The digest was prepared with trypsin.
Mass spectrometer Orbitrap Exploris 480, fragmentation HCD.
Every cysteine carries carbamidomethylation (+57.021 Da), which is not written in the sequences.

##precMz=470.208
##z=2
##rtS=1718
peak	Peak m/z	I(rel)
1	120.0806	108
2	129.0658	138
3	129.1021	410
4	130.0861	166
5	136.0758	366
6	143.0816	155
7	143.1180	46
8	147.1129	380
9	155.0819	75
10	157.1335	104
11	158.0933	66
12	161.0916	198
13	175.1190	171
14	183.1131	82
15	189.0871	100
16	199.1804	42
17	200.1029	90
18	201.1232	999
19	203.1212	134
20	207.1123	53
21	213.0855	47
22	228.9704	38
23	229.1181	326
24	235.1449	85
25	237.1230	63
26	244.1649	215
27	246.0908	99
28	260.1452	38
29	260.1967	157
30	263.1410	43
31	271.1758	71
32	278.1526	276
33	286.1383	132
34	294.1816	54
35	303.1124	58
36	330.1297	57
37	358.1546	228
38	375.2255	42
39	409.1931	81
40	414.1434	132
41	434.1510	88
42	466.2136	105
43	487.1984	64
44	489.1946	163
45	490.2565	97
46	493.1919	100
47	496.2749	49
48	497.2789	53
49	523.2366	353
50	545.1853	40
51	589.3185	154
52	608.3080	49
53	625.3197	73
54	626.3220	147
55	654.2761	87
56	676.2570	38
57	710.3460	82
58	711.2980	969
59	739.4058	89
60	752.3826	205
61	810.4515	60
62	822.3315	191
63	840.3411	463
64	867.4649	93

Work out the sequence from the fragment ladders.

For the precursor at m/z 470.208 in charge state 2+, the neutral mass is 938.401 Da.

Reading the y ions from the C-terminus, with water plus a proton (19.018) as the start:
y1 147.1129: +128.0951 = K
y2 278.1526: +131.0397 = M
y3 409.1931: +131.0405 = M
y4 466.2136: +57.0205 = G
y5 523.2366: +57.0230 = G
y6 654.2761: +131.0395 = M
y7 711.2980: +57.0219 = G
y8 840.3411: +129.0431 = E
Intact peptide (MH+) less the final y ion: 99.07 = V

With a proton (1.007) as the starting point, the b ladder from the N-terminus reads:
b2 229.1181: +228.1108 = possibly D + L/I, or E + V, or M + P
b3 286.1383: +57.0202 = G

The spectrum is assigned to VEGMGGMMK, calculated mass 938.402 Da.

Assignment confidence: confident, 99%
Assigned peaks: 147.1129: y1 | 278.1526: y2 | 409.1931: y3 | 466.2136: y4 | 523.2366: y5 | 654.2761: y6 | 711.2980: y7 | 840.3411: y8 | 229.1181: b2 | 286.1383: b3 | 129.1021: y1-H2O | 130.0861: y1-NH3 | 822.3315: y8-H2O | 201.1232: a2 | 246.0908: int GMG | 303.1124: int GMGG